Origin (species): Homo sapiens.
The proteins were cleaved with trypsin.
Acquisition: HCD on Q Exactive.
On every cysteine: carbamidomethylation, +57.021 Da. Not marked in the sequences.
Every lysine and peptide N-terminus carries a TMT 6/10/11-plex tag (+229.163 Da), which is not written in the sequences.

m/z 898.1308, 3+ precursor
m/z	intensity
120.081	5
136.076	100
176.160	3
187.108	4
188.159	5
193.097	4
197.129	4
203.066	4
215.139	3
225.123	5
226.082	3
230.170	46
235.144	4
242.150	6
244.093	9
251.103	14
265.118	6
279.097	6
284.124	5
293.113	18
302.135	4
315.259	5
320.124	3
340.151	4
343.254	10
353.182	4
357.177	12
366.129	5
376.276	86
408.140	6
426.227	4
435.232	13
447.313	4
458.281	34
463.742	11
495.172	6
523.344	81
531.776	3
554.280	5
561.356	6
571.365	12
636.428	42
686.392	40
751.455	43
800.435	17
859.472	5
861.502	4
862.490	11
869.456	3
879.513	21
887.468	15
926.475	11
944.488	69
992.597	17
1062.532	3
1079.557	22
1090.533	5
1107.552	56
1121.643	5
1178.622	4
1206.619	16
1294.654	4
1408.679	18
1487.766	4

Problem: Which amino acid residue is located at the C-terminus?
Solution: Lysine, written K.

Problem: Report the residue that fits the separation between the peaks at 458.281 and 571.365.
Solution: The separation is 113.084, consistent with leucine or isoleucine (L/I) at residue mass 113.084.

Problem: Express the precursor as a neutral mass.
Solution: 2691.371 Da, obtained as 3 × (m/z − 1.00728).

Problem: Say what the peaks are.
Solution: 120.081 imm F | 136.076 imm Y | 187.108 VS internal | 203.066 SD internal | 230.170 intact tag | 242.150 LQ internal | 244.093 QD internal | 251.103 DY-CO internal | 265.118 YE-CO internal | 279.097 DY internal | 284.124 VSD-H2O internal | 293.113 YE internal | 302.135 VSD internal | 315.259 a1 | 343.254 b1 | 357.177 LQD internal | 366.129 SDY internal | 376.276 y1 | 408.140 DYE internal | 458.281 b2 | 495.172 SDYE internal | 523.344 y2 | 571.365 b3 | 636.428 y3 | 686.392 b4 | 751.455 y4 | 800.435 b5 | 859.472 a6 | 861.502 y5-H2O | 862.490 y5-NH3 | 869.456 b6-H2O | 879.513 y5 | 887.468 b6 | 926.475 b7-H2O | 944.488 b7 | 992.597 y6 | 1079.557 a8 | 1090.533 b8-NH3 | 1107.552 b8 | 1121.643 y7 | 1178.622 a9 | 1206.619 b9 | 1408.679 b11

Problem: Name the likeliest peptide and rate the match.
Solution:
#1 IDIDNSGYVSDYELQDLFK - 0.99

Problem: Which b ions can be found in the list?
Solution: b1, b2, b3, b4, b5, b6, b7, b8, b9 and b11.

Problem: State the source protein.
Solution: Plastin-1 (PLS1, Q14651), residues 23 to 41.

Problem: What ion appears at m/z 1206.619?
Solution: The peak at m/z 1206.619 comes from b9, that is, the first 9 residues (IDIDNSGYV), charge 1+.

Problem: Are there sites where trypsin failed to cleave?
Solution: No missed cleavages.